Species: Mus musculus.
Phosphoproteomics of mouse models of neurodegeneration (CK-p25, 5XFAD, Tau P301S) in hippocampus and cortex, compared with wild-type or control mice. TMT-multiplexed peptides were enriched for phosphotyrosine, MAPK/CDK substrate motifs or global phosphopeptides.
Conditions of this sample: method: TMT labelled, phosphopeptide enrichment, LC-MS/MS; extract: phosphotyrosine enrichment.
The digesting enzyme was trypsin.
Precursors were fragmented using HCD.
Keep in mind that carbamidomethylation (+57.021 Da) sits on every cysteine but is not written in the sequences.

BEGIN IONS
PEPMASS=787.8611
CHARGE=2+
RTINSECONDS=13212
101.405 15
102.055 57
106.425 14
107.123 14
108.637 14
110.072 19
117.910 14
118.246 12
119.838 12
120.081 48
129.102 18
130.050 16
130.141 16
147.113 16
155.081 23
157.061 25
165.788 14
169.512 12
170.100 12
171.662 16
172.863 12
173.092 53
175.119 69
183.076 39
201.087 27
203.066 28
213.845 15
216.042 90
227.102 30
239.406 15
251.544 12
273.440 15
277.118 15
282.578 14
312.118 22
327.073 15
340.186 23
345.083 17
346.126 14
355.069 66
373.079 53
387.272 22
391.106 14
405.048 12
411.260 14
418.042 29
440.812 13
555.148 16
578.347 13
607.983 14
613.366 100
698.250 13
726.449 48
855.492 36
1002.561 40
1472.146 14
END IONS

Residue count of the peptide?
Peptide length = 12 residues.

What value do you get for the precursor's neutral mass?
By the relation M = (m/z − 1.00728) × 2, M is 1573.708 Da.

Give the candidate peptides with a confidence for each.
EAEY(ph)FELPELVR
Estimated probability: 0.99

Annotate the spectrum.
mz,ion
613.37,y5
216.04,imm Y(ph)
175.12,y1
355.07,int(EY(ph)-H2O)
102.06,a1
173.09,a2
373.08,int(EY(ph))
120.08,imm F
726.45,y6
1002.56,y8
183.08,b2-H2O
855.49,y7
227.10,int(PE)
201.09,b2
340.19,int(ELP)
387.27,y3
312.12,b3-H2O
345.08,int(EY(ph)-CO)
555.15,b4-H2O
277.12,int(FE)
391.11,int(Y(ph)F)

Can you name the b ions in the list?
b2.